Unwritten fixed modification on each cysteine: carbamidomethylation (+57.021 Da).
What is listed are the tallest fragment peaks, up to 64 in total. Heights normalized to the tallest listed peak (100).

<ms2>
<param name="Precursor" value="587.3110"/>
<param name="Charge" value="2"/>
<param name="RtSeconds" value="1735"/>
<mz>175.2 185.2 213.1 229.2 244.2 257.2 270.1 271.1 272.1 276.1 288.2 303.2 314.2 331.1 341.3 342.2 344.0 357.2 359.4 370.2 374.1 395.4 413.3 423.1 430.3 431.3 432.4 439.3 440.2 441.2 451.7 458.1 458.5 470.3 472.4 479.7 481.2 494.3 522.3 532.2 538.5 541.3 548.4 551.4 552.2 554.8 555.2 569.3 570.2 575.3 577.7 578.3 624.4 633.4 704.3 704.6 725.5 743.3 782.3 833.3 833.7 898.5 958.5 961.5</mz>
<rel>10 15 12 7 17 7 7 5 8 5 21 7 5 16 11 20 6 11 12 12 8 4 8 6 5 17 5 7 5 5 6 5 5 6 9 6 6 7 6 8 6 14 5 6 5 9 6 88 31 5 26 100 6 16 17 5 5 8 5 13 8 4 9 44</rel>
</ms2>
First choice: VIGAEATTGAGAR
Posterior probability: 99%
Mass error: -6.4 ppm | Matched intensity: 45% | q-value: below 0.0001 | From protein: Uncharacterized protein (AB1Y20_005065, A0AB34J337) | Location: 1735-1747
Peak labels:
ion	m/z
y1	175.2
a2	185.2
b2	213.1
y2-17	229.2
b3	270.1
y3	303.2
b4	341.3
y4-17	357.2
y5-18	413.3
y5	431.3
y5 M+1	432.4
b5	470.3
y11-18^2+	472.4
y6	532.2
b6	541.3
precursor-18^2+	578.3
b7-18	624.4
y7	633.4
y8	704.3
b8-18	725.5
b8	743.3
y9	833.3
y11	961.5

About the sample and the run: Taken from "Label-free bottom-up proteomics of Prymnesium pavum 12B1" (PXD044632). Origin (species): Prymnesium parvum. Experimental condition: strain: 12B1; material: lyophilized cell pellet; extract: tryptic peptides (urea/SDS lysate). The digesting enzyme was trypsin. The fragmentation method was CID, and the measurements were made on Orbitrap Fusion. Fragment m/z values are accurate only to about 0.5.